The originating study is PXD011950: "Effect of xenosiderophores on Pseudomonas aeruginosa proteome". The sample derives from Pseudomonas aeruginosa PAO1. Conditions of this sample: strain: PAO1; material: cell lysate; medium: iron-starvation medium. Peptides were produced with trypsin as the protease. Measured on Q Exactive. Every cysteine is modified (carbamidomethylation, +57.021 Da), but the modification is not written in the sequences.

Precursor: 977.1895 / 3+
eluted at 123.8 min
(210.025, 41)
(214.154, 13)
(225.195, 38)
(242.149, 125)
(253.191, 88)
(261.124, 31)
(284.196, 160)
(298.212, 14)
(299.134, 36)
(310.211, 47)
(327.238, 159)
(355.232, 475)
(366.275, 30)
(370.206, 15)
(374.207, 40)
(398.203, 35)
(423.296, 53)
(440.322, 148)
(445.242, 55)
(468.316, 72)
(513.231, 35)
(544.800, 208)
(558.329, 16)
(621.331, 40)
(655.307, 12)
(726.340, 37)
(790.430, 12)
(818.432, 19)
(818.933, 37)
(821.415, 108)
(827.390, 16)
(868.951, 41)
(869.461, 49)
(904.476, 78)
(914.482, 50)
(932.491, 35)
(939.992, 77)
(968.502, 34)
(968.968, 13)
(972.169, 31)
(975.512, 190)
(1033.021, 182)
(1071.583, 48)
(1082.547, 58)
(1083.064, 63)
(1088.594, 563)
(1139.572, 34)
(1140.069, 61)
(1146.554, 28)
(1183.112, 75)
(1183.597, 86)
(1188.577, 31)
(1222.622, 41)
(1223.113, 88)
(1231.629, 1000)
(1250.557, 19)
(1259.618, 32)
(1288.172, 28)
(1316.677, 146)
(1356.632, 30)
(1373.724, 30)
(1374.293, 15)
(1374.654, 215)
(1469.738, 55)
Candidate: LAIGLPSNVDAAATGYVIDPAAVSNAFRR (90%)
PTMs: none
Chemical formula: C130H209N37O40
Precursor mass error: +0.3 ppm
Share of listed intensity explained: 74%
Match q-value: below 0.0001
Source protein: chitinase (chiC, Q9I1H5)
Protein's organism: Pseudomonas aeruginosa
Neutral mass: 2928.547 Da
Order not fixed by the main ion series: L1-I3, G15-D19, P20-R29
Ions assigned: y24 2+ 1231.629; y10 1088.594; b4 355.232; y10 2+ 544.800; y19 2+ 975.512; y20 2+ 1033.021; IGL internal 284.196; a4 327.238; a5 440.322; y26 2+ 1316.677; AIG internal 242.149; y24-NH3 2+ 1223.113; y17 2+ 904.476; y18 2+ 939.992; y23 2+ 1183.112; b5 468.316; y22 2+ 13C 1140.069; y21 2+ 1082.547; y10-NH3 1071.583; y16 2+ 868.951; y24-H2O 2+ 1222.622; y15 2+ 13C 818.933; PSN internal 299.134; PSNVD internal 513.231; PSNV internal 398.203; y22 2+ 1139.572; y25 2+ 1288.172; y15 2+ 818.432; b3 298.212